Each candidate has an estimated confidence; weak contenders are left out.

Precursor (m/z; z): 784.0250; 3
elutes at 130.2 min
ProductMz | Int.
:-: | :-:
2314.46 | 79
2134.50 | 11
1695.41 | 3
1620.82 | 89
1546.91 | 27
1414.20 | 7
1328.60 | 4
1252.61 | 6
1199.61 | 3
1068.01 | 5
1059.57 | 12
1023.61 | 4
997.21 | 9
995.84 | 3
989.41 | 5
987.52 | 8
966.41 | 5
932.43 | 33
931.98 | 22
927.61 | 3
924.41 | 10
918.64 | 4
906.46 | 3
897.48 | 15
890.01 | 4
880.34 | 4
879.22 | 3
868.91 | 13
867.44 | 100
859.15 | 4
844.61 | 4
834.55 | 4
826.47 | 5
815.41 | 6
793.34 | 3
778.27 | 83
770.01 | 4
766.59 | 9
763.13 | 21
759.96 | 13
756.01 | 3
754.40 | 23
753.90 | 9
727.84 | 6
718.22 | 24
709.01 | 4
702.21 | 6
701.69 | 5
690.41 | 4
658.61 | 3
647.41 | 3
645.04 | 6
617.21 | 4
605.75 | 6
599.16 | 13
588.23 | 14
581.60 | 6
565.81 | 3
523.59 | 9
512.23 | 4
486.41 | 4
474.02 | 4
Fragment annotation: 523.59 -> y8++ or b9-NH3++; 588.23 -> y9++ or b10++; 599.16 -> b5-H2O; 617.21 -> b5; 645.04 -> y10++; 718.22 -> y11++; 753.90 -> y12++; 778.27 -> precursor-H2O+++; 826.47 -> b7-H2O; 844.61 -> b7; 867.44 -> y14++; 897.48 -> b8-H2O; 932.43 -> y15++; 989.41 -> b16++; 1620.82 -> y13
Best candidate: ETEQELNAFIEEWKETPEK
Chance of being right: 0.99
Share of listed intensity explained: 51% | Cleavages seen: 7 of 18 | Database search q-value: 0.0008 | Source protein: Uncharacterized protein (dnm_019450, A0A975BIG6) | Location: 4-22 | Observed mass: 2349.053 Da

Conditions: The material is from Desulfonema magnum str. Montpellier. Sample conditions: material: cells; medium: benzoate; extract: whole-cell lysate, in-solution tryptic digest (shotgun). The digesting enzyme was trypsin. Instrument used: Bruker Daltonics amaZon series. MS2 resolution: low (0.5 m/z tolerance).